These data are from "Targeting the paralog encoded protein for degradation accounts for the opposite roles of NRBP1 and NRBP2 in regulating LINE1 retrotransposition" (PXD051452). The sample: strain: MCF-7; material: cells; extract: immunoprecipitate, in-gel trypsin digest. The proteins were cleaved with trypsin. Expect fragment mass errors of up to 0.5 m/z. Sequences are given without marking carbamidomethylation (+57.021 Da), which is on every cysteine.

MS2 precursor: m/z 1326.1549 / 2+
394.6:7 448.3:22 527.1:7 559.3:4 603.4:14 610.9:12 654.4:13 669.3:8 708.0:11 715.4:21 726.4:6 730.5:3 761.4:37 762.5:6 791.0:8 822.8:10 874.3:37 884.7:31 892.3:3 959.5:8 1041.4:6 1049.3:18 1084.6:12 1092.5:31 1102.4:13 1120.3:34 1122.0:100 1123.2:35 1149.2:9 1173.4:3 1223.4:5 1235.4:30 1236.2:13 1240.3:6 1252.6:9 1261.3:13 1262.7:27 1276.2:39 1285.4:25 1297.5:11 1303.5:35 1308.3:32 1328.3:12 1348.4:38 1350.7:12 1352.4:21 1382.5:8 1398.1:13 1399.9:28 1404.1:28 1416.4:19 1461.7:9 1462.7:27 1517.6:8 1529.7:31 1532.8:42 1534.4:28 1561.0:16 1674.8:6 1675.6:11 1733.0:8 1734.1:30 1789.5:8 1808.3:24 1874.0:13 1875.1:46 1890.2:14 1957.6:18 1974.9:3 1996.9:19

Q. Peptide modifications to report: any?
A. Yep: oxidation on M16.

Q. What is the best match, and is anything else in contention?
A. GGCVDSTNQSLALLLM(+15.99)TLGQQDVSK
How sure: near certain
Other candidates: none

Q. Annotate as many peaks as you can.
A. {"y4": 448.3, "y5-NH3": 559.3, "y7": 761.4, "y7 isotope": 762.5, "b8": 791.0, "y8": 874.3, "b11-NH3": 1102.4, "b12-NH3": 1173.4, "y11": 1235.4, "b13-H2O": 1285.4, "y24 2+": 1297.5, "b13": 1303.5, "y12": 1348.4, "b14": 1416.4, "y13": 1461.7, "b15": 1529.7, "y14": 1532.8, "y16": 1733.0, "y18": 1974.9}